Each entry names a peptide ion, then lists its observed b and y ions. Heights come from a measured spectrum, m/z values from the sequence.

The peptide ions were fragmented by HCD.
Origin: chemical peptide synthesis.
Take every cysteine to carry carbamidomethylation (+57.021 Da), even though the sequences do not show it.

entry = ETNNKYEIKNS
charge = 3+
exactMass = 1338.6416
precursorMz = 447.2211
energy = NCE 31
M/Z	I(rel)	Annotation
220.093	428	y2
348.188	999	y3
441.240	285	y7^2+
461.272	999	y4
498.261	285	y8^2+
555.283	571	y9^2+
590.314	428	y5
605.807	143	y10^2+
753.378	285	y6

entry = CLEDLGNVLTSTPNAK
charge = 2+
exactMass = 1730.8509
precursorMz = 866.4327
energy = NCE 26
M/Z	I(rel)	Annotation
147.113	30	y1
218.150	20	y2
274.122	380	b2
403.165	320	b3
429.246	739	y4
518.192	450	b4
530.293	180	y5
617.325	310	y6
631.276	210	b5
688.297	80	b6
718.373	539	y7
802.340	60	b7
831.457	859	y8
901.408	290	b8
930.525	280	y9
1014.492	100	b9
1044.568	200	y10
1101.590	999	y11
1115.540	30	b10
1214.674	230	y12
1329.701	280	y13
1458.743	270	y14

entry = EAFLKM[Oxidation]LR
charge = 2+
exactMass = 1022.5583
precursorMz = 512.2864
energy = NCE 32
M/Z	I(rel)	Annotation
175.119	280	y1
201.087	659	b2
282.170	150	y4^2+
288.203	160	y2
338.712	330	y5^2+
348.155	430	b3
412.247	939	y6^2+
435.238	450	y3
447.765	490	y7^2+
461.239	40	b4
563.333	999	y4
676.417	659	y5
736.370	20	b6
823.486	330	y6
849.454	110	b7

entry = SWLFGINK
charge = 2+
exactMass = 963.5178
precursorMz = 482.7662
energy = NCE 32
M/Z	I(rel)	Annotation
147.113	50	y1
261.156	559	y2
274.119	999	b2
374.240	70	y3
387.203	80	b3
431.261	350	y4
578.330	509	y5
691.414	689	y6
877.493	10	y7

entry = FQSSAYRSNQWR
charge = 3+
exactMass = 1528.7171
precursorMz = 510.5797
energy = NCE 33
M/Z	I(rel)	Annotation
175.119	40	y1
276.134	70	b2
361.198	10	y2
505.252	30	y7^2+
540.770	40	y8^2+
584.286	110	y9^2+
627.802	999	y10^2+
690.332	30	y5
691.832	220	y11^2+

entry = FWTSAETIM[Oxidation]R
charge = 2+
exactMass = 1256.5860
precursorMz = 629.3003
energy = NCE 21
M/Z	I(rel)	Annotation
175.119	21	y1
322.154	42	y2
334.155	603	b2
435.203	146	b3
522.235	21	b4
536.286	104	y4
555.766	104	y9^2+
593.272	42	b5
665.329	187	y5
722.314	21	b6
736.366	125	y6
823.398	312	y7
924.445	999	y8
1110.525	21	y9

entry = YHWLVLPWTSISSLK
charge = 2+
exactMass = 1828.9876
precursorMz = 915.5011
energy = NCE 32
M/Z	I(rel)	Annotation
147.113	40	y1
260.197	40	y2
301.130	999	b2
347.229	20	y3
434.261	100	y4
487.209	539	b3
547.345	40	y5
600.293	210	b4
634.377	50	y6
699.361	200	b5
735.425	60	y7
812.445	120	b6
833.969	30	y14^2+
921.504	20	y8
1018.557	579	y9
1131.641	250	y10
1230.709	170	y11
1343.793	160	y12
1529.873	200	y13